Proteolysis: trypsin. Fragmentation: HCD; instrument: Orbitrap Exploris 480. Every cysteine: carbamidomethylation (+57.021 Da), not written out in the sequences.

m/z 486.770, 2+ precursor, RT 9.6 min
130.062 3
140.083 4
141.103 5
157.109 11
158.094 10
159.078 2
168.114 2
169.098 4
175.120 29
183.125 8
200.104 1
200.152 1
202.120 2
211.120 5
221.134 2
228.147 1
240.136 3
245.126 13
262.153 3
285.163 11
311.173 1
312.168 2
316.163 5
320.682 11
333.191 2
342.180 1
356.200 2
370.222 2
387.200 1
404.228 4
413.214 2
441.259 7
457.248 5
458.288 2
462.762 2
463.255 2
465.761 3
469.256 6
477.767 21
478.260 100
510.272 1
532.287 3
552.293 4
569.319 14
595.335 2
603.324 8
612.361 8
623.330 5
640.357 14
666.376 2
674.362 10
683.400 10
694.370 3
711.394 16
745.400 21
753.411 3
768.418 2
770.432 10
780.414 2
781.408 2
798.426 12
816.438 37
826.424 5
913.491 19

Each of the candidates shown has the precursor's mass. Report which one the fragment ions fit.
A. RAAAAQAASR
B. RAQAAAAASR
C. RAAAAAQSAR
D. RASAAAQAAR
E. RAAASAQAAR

Candidate A, RAAAAQAASR. Per candidate, the matched b and y ions number 20 for A, 14 for B, 14 for C, 6 for D and 9 for E.

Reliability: 0.99
Fragment ions:
ion	m/z
y1-18	157.11
y1-17	158.09
int. AS	159.08
y1	175.12
int. AQ	200.10
a2	200.15
b2-17	211.12
b5^2+	221.13
b2	228.15
y2-17	245.13
y2	262.15
b6^2+	285.16
b7-17^2+	312.17
y3-17	316.16
b7^2+	320.68
y3	333.19
int. AAAQ	342.18
b8^2+	356.20
b4	370.22
y4-17	387.20
y4	404.23
b5	441.26
precursor-18^2+	477.77
precursor-17^2+	478.26
y5	532.29
b6-17	552.29
b6	569.32
y6	603.32
a7	612.36
b7-17	623.33
b7	640.36
y7	674.36
a8	683.40
b8-17	694.37
b8	711.39
y8	745.40
a9	770.43
b9-18	780.41
b9-17	781.41
b9	798.43
y9	816.44